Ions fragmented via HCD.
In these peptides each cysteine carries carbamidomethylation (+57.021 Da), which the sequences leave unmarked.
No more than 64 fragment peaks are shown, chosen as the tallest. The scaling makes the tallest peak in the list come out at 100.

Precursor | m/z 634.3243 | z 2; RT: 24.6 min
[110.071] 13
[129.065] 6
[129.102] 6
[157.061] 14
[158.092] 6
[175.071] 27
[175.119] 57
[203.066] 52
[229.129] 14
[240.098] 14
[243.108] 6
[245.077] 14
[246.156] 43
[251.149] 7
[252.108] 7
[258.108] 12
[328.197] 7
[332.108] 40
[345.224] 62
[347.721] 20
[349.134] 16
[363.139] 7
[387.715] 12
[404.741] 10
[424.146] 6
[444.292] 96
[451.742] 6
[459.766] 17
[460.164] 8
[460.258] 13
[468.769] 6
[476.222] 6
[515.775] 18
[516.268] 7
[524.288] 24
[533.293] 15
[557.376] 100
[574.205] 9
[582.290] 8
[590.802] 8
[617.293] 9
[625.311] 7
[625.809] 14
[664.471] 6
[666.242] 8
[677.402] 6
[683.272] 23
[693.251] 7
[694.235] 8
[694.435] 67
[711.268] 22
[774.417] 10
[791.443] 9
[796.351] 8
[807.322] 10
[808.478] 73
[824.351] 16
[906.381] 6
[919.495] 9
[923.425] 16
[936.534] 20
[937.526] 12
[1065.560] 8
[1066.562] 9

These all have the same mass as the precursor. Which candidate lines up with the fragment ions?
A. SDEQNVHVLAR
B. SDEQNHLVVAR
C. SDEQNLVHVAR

B
b and y ions that find a matching peak: 15 for A, 20 for B and 17 for C.

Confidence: high
Ion assignments: [(110.071, "immonium H"), (158.092, "y1-NH3"), (175.071, "a2"), (175.119, "y1"), (203.066, "b2"), (229.129, "y2-NH3"), (240.098, "EQ-H2O internal"), (243.108, "QN internal"), (245.077, "DE internal"), (246.156, "y2"), (251.149, "HL internal"), (252.108, "NH internal"), (258.108, "EQ internal"), (328.197, "y3-NH3"), (332.108, "b3"), (345.224, "y3"), (347.721, "y6 2+"), (404.741, "y7 2+"), (444.292, "y4"), (460.164, "b4"), (460.258, "y8-NH3 2+"), (468.769, "y8 2+"), (524.288, "y9-H2O 2+"), (533.293, "y9 2+"), (557.376, "y5"), (574.205, "b5"), (582.290, "y10-NH3 2+"), (590.802, "y10 2+"), (625.311, "precursor-H2O 2+"), (625.809, "precursor-NH3 2+"), (677.402, "y6-NH3"), (683.272, "a6"), (693.251, "b6-H2O"), (694.235, "b6-NH3"), (694.435, "y6"), (711.268, "b6"), (791.443, "y7-NH3"), (807.322, "b7-NH3"), (808.478, "y7"), (824.351, "b7"), (923.425, "b8"), (936.534, "y8")]